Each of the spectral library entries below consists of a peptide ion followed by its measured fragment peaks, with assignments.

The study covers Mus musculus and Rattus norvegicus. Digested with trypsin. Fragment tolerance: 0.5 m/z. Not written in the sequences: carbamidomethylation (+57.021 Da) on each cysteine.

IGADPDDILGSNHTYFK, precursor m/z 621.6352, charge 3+
242.1 / 1, 357.2 / 10 [b4], 477.3 / 2, 503.2 / 5 [y13+++],
534.1 / 2, 558.5 / 1, 565.1 / 1, 578.3 / 1,
586.4 / 1, 590.4 / 3 [y10++], 603.3 / 2, 604.2 / 1,
609.9 / 2, 612.3 / 1, 613.0 / 1, 648.0 / 3 [y11++],
684.4 / 2 [b7], 704.2 / 1, 705.5 / 1, 740.0 / 1,
745.2 / 8, 748.5 / 1, 754.1 / 98 [y13++], 755.4 / 1,
797.4 / 3 [b8], 802.6 / 3 [y14-H2O++], 809.3 / 1, 811.5 / 28 [y14++],
837.8 / 1, 838.7 / 1, 846.9 / 49 [y15++], 847.6 / 19,
866.6 / 5 [y16-H2O++], 867.6 / 1, 875.6 / 100 [y16++], 896.5 / 2,
953.5 / 4 [y8], 954.5 / 2 [y8 isotope], 1066.5 / 2, 1067.8 / 1,
1179.6 / 1
Match confidence: 99%

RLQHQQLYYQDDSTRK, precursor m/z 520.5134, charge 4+
246.2 / 24, 281.0 / 30, 282.1 / 36, 303.8 / 39,
332.2 / 12, 370.6 / 17, 396.3 / 23 [b6++], 398.3 / 20 [b3],
404.4 / 15 [y3], 416.7 / 14, 428.2 / 38, 428.9 / 12,
452.8 / 31 [b7++], 453.4 / 15, 457.4 / 12, 485.3 / 27,
487.5 / 23, 491.4 / 17 [y4], 492.4 / 18, 493.7 / 27,
496.3 / 14, 497.6 / 12, 498.6 / 18, 500.2 / 88,
502.0 / 13, 502.9 / 40, 504.0 / 45, 505.0 / 29,
506.0 / 48, 506.9 / 27, 508.4 / 60, 509.7 / 57,
510.4 / 30, 511.5 / 100, 512.3 / 79, 513.6 / 15,
514.7 / 11, 534.6 / 76 [b8++], 535.3 / 52, 536.4 / 16,
588.4 / 46 [y9++], 594.2 / 14, 601.0 / 33, 606.5 / 20 [y5],
613.3 / 12, 615.9 / 61 [b9++], 616.6 / 32, 624.2 / 24,
625.0 / 38, 625.9 / 17, 645.2 / 60 [y10++ or b15+++], 671.5 / 15,
679.7 / 19, 680.7 / 12, 692.2 / 12, 700.2 / 33,
701.0 / 14, 703.3 / 12 [y6-H2O], 721.4 / 30 [y6], 729.2 / 21,
737.6 / 73 [b11++], 738.5 / 13, 786.7 / 18, 795.1 / 17 [b12++]
Match confidence: 99%